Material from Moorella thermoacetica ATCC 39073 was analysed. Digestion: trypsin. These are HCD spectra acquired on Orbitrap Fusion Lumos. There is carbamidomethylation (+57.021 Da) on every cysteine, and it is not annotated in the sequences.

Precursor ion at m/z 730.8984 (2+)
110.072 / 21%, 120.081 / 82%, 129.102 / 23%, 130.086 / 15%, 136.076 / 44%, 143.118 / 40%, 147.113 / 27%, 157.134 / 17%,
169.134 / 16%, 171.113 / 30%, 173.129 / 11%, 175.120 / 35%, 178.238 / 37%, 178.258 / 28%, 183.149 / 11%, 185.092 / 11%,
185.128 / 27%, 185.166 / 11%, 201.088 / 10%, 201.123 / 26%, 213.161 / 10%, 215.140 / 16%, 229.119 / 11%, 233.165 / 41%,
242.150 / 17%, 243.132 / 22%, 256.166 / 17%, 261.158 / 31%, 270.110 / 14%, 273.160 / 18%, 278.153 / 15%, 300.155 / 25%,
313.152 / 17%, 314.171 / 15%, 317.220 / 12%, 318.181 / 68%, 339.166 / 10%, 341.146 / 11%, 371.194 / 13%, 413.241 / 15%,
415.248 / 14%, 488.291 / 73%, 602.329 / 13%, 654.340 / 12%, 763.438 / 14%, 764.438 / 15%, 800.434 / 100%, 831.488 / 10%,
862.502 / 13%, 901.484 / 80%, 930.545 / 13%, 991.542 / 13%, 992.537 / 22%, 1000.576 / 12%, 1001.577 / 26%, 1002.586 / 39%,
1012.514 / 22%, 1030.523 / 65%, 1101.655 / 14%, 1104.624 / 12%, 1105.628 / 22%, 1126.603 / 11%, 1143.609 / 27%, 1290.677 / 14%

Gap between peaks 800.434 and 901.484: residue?
For a gap of 101.050, the match is threonine (T), with residue mass 101.048.

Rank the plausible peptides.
{"GIFLETPTNPLMK": "99%"}

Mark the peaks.
* 800.434 = y7
* 120.081 = immonium F
* 901.484 = y8
* 488.291 = y4
* 318.181 = b3
* 1030.523 = y9
* 233.165 = IF-CO internal
* 143.118 = a2
* 261.158 = IF internal
* 171.113 = b2
* 147.113 = y1
* 1143.609 = y10
* 300.155 = TPT internal
* 129.102 = y1-H2O
* 243.132 = LE internal
* 1012.514 = y9-H2O
* 313.152 = PTN internal
* 215.140 = LE-CO internal
* 130.086 = y1-NH3
* 278.153 = y2
* 1290.677 = y11
* 602.329 = y5

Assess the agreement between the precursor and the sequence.
Since the calculated m/z is 730.8945, the error works out to +5.3 ppm.

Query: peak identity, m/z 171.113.
Assignment for m/z 171.113: b2, i.e. the first 2 residues (GI), charge 1+.

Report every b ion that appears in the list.
b2 and b3.

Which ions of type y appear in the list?
y1, y2, y4, y5, y7, y8, y9, y10 and y11.